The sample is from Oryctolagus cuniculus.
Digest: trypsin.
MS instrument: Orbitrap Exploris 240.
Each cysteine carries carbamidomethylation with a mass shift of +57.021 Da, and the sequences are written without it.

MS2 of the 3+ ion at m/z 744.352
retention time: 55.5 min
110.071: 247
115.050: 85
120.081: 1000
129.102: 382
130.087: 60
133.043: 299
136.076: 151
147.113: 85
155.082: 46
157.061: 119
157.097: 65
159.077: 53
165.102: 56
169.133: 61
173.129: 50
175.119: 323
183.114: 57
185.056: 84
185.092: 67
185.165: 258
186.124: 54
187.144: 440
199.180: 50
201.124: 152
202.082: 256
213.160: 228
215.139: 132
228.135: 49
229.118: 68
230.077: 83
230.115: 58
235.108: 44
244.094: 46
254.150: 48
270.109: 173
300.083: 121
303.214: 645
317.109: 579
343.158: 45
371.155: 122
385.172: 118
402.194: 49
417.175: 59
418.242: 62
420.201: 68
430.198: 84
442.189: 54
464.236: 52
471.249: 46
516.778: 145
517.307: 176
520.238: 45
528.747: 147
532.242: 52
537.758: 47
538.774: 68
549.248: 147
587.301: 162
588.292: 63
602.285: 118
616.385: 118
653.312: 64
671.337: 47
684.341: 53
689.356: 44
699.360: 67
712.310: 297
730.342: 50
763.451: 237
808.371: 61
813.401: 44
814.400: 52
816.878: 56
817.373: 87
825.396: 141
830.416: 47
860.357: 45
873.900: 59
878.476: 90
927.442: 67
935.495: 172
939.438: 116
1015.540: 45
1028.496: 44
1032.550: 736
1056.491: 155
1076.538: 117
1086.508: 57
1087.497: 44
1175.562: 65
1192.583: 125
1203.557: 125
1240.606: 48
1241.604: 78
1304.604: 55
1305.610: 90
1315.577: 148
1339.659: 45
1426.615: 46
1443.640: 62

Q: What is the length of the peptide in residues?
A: Number of residues: 20.

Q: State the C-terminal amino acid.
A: R (arginine).

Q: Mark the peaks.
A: F immonium = 120.081, Y immonium = 136.076, y1 = 175.119, a2 = 187.144, b2 = 215.139, int(GGD) = 230.077, y3-H2O = 402.194, y3 = 420.201, int(NLYE) = 520.238, y4 = 549.248, b7-H2O = 671.337, b7 = 689.356, y5 = 712.310, y6-NH3 = 808.371, y6 = 825.396, y7 = 939.438, y19-H2O^2 = 1056.491, y8 = 1086.508, y11 = 1315.577, y12-NH3 = 1426.615, y12 = 1443.640

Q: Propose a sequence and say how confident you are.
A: {"TISASTQVQGGDFNLYENMR": "very strong"}
Probably mixed in: SNDLFPVHHLDNNEFCPGDFVVDKR, charge 4, m/z 743.60; its peaks: b2 = 202.082, y2 = 303.214, b3 = 317.109, y3 = 418.242, b4 = 430.198, y4 = 517.307, y6 = 763.451, y7 = 878.476, y8 = 935.495, y9 = 1032.550, y10 = 1192.583